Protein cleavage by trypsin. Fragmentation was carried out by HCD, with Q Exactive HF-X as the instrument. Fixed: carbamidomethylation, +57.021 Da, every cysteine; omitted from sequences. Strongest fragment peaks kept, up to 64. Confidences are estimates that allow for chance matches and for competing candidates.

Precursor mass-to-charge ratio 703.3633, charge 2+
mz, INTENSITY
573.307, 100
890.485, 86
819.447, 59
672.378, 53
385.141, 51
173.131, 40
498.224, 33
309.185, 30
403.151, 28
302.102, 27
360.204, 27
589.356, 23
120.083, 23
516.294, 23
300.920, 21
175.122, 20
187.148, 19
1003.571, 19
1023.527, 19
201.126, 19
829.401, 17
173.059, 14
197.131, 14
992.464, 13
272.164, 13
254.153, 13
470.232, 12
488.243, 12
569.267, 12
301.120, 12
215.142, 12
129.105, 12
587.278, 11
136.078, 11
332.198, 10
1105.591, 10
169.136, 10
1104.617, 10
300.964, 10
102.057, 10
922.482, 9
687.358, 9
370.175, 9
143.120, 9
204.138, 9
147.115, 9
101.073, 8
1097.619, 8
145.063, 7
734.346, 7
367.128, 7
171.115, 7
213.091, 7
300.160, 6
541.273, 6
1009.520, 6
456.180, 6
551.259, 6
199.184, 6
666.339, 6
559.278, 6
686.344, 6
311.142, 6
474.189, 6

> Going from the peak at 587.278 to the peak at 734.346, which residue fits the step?
For a gap of 147.068, the match is phenylalanine (F), with residue mass 147.068.

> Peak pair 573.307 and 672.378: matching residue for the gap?
That is a gap of 99.071, so it matches valine (V) (residue mass 99.068).

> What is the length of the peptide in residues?
Length: 15 residues.

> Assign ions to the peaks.
147.12 (y1 +K) | 204.14 (y2 +G) | 332.20 (y4 +GA) | 573.31 (y7 +GPS) | 672.38 (y8 +V) | 819.45 (y9 +F) | 890.49 (y10 +A) | 587.28 (b6) | 734.35 (b7 +F) | 129.11 (y1-H2O) | 498.22 (b5-H2O) | 569.27 (b6-H2O) | 102.06 (a1) | 559.28 (a6) | 254.15 (int VGP) | 272.16 (int TVA) | 370.18 (int PSGAG) | 120.08 (imm(F))

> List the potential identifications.
EGETVAFVGPSGAGK, very strong, 99%